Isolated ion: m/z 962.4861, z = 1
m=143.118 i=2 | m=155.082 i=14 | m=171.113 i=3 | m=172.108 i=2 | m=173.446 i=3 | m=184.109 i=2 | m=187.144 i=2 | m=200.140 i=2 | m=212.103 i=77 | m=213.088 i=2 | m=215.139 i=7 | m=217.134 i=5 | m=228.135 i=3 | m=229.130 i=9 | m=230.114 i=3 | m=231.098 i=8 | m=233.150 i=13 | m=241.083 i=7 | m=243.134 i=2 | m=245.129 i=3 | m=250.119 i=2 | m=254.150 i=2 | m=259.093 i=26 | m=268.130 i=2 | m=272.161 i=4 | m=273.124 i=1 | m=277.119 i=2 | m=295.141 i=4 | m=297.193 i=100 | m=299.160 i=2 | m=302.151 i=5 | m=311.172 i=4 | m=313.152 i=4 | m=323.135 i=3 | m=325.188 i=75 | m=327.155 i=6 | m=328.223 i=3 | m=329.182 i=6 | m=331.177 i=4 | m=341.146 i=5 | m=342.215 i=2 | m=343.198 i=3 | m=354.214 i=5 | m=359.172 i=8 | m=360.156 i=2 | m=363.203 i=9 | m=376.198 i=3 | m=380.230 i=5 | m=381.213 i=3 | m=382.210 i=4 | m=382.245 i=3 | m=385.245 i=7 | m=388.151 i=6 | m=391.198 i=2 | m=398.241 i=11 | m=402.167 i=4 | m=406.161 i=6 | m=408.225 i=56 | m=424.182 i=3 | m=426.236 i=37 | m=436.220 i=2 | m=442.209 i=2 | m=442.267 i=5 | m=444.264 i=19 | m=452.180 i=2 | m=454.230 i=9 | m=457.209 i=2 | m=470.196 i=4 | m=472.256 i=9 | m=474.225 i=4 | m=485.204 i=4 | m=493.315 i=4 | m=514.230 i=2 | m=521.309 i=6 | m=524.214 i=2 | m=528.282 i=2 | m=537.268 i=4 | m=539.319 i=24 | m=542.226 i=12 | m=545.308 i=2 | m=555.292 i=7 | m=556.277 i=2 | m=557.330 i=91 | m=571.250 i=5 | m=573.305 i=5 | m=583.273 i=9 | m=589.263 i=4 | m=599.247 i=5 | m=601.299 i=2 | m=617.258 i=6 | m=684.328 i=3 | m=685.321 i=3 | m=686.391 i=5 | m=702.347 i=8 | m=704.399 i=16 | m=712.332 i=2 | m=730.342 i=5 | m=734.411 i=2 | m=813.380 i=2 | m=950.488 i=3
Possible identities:
* EEFPGGLTI - 99%
Modified residues: none
Elemental formula: C44H67N9O15
Theoretical neutral mass: 961.4757 Da
Precursor error: +3.3 ppm
Matched intensity: 52%
Backbone bonds with an ion: 4 of 8
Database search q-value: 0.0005
Order taken from the database: P4-G6, T8-I9
Annotated peaks: 233.15 = y2+, 557.33 = y6+, 704.40 = y7+, 259.09 = b2+, 406.16 = b3+, 617.26 = b6+, 730.34 = b7+, 215.14 = y2-H2O+, 328.22 = y3-H2O+, 385.25 = y4-H2O+, 442.27 = y5-H2O+, 539.32 = y6-H2O+, 686.39 = y7-H2O+, 485.20 = b4-H2O+, 542.23 = b5-H2O+, 599.25 = b6-H2O+, 712.33 = b7-H2O+, 813.38 = b8-H2O+, 231.10 = a2+, 589.26 = a6+, 702.35 = a7+, 212.10 = int. PGG, 228.14 = int. GGL, 254.15 = int. GLT-H2O, 272.16 = int. GLT, 302.15 = int. FPG, 325.19 = int. PGGL, 329.18 = int. GGLT, 359.17 = int. FPGG, 426.24 = int. PGGLT

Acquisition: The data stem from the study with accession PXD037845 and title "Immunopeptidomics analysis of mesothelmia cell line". Species sampled: Homo sapiens. The experiment did not involve protease digestion of the sample. Data were collected on Orbitrap Fusion.